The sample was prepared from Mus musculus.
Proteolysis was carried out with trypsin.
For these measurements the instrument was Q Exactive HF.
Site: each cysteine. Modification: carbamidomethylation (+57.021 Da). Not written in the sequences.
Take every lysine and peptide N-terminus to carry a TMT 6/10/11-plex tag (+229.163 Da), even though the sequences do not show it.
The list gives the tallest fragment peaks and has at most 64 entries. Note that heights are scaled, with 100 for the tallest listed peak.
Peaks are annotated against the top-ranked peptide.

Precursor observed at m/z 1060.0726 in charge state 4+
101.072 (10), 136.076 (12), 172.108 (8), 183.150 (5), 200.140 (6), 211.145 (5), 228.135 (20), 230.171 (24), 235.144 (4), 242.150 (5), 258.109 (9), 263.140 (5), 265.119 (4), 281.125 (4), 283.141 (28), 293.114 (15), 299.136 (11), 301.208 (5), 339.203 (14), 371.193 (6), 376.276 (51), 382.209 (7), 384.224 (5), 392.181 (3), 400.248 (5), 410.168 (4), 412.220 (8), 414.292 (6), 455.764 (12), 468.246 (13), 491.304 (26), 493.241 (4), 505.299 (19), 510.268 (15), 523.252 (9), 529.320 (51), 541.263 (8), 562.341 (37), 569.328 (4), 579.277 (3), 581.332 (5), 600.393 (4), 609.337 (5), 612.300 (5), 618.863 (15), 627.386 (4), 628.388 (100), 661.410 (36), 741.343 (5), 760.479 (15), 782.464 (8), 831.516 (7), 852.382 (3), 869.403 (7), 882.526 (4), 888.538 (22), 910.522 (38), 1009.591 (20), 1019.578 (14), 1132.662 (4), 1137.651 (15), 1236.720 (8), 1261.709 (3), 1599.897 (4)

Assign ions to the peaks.
376.276 y1; 491.304 y2; 562.341 y3; 661.410 y4; 760.479 y5; 831.516 y6; 888.538 y7; 1019.578 y8; 1132.662 y9; 1261.709 y10; 1599.897 y13; 301.208 b1; 414.292 b2; 529.320 b3; 628.388 b4; 782.464 b6; 910.522 b7; 1009.591 b8; 1137.651 b9; 1236.720 b10; 600.393 a4; 882.526 a7; 183.150 internal PL-CO; 200.140 internal QV-CO; 211.145 internal PL; 228.135 internal QV; 235.144 internal VY-CO; 242.150 internal LQ; 258.109 internal EQ; 263.140 internal VY; 265.119 internal YE-CO; 281.125 internal PSN-H2O; 283.141 internal PGQ; 293.114 internal YE; 299.136 internal PSN; 339.203 internal LQP; 371.193 internal ELQ; 382.209 internal VPGQ; 392.181 internal VYE; 412.220 internal PSNL; 468.246 internal ELQP; 510.268 internal PGQVQ; 541.263 internal PSNLE; 581.332 internal PLQEI; 609.337 internal PGQVQV; 612.300 internal PSNLEA; 101.072 imm(Q); 136.076 imm(Y); 230.171 intact tag

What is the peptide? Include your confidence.
AIDVPGQVQVYELQPSNLEAEQPLQEIMGAVVADK
Confidence: 99%

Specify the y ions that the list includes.
y1, y2, y3, y4, y5, y6, y7, y8, y9, y10 and y13.

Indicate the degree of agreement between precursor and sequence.
Error +5.2 ppm vs. calculated m/z 1060.0671.